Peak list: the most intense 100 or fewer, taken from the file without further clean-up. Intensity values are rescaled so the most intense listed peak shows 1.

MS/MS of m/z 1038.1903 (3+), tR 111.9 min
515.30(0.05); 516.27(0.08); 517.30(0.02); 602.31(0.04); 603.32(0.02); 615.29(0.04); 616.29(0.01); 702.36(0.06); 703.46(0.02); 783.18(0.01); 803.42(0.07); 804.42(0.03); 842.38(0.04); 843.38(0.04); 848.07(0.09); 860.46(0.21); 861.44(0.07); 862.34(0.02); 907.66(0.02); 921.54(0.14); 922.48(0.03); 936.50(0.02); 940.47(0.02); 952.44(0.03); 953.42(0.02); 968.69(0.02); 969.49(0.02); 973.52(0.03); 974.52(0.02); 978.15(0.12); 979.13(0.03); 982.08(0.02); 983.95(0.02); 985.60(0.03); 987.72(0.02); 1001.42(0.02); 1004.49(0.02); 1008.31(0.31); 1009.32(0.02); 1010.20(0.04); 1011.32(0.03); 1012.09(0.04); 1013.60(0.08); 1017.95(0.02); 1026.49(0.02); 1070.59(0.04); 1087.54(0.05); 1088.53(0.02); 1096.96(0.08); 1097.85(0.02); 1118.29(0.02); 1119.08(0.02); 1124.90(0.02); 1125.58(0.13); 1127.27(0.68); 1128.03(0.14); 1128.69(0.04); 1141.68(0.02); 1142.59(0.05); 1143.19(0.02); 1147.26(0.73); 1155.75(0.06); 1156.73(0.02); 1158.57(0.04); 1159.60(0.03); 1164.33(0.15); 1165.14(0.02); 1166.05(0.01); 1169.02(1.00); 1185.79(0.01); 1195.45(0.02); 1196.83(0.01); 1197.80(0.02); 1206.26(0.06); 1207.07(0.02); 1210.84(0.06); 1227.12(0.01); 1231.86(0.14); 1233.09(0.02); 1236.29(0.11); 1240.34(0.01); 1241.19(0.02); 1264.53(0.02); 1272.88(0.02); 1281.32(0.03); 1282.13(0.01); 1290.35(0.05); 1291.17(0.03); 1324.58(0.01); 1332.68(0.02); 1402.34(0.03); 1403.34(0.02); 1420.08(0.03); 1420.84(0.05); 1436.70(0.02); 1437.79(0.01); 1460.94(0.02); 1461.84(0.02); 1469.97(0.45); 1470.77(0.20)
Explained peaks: b17++ (1127.27); b24++ (1469.97); y8 (860.46); b13++ (921.54); b14++ (978.15); b12++ (848.07); y4 (516.27); b15++ (1013.60); y8 M+1 (861.44); y7 (803.42); y6 (702.36); y10 (1087.54); y5 (615.29); y11 (1158.57); y9 (973.52); b6 (952.44); y11 M+1 (1159.60); y7 M+1 (804.42); y10 M+1 (1088.53); y4 M+1 (517.30); y6 M+1 (703.46); b6 M+1 (953.42); y9 M+1 (974.52); y5 M+1 (616.29)
Assignment: [TMTpro]-M[Oxidation]GSENLNEQLEEFLANIGTSVQNVR
Chance of being right: 90%
Chemical formula: C125[13C]7H215N35[15N]2O47S
Precursor error: +0.8 ppm
Intensity explained: 34%
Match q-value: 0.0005
From protein: DCC-interacting protein 13-alpha (APPL1, Q9UKG1)
Protein positions: 213-237
Neutral mass: 3111.549 Da
Residues the ladder does not order: M1-L6, N7-E12, Q22-V24

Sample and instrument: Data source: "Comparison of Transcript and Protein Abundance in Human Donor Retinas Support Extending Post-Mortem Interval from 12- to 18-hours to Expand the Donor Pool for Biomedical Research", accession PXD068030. The sample analysed here came from Homo sapiens. Experimental condition: material: retina (macular punch inferior to fovea); mixed in multiplex: post-mortem interval 12 h and 18 h, 7 donors; fraction: high pH fraction 30% acetonitrile. Proteins were cut into peptides with trypsin. Which instrument and fragmentation? Orbitrap Eclipse and CID. Fragment tolerance: 0.5 m/z.